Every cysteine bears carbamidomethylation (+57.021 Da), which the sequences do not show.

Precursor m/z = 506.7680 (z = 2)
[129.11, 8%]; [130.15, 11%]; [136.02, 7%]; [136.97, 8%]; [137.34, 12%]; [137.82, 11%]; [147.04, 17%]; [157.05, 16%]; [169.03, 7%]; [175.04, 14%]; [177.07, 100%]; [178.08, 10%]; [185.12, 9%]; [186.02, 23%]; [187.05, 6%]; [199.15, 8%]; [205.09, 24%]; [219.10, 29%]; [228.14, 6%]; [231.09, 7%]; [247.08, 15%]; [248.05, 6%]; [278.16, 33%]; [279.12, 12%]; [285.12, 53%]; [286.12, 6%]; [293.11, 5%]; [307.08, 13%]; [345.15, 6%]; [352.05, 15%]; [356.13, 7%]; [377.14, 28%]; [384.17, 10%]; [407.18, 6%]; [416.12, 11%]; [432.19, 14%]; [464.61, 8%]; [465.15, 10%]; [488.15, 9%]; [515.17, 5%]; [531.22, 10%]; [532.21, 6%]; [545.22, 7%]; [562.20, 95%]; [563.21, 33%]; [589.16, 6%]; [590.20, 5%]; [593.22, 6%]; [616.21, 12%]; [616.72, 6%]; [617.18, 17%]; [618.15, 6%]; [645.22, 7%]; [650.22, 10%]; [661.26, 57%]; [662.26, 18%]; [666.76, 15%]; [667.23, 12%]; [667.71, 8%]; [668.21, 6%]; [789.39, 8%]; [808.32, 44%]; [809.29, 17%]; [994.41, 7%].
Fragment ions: y1 +K 147.04, y2 +M 278.16, y3 +V 377.14, y5 +GQ 562.20, y6 +V 661.26, y7 +F 808.32, b2 +GF 205.09, b3 +F 352.05, y1-H2O 129.11, y4-NH3 488.15, y5-NH3 545.22, a2 177.07, y5 isotope 563.21, y6 isotope 662.26, y7 isotope 809.29
First choice: GFFVGQVMK
ID confidence: secure, 99%
Competing matches: n/a
Modified residues: none
Calculated mass: 1011.5212 Da
Error: +0.3 ppm
Share of listed intensity explained: 49%
Bond coverage: 6 of 8
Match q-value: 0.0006
Protein match: Aspartyl/glutamyl-tRNA(Asn/Gln) amidotransferase subunit B (gatB, Q10XY9)
Position in protein: 465-473
Taxon: Trichodesmium erythraeum

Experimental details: Species of origin: Trichodesmium erythraeum IMS101. Experimental condition: strain: IMS101. The digest was prepared with trypsin. Which instrument? Orbitrap Fusion. MS2 resolution: low (0.5 m/z tolerance).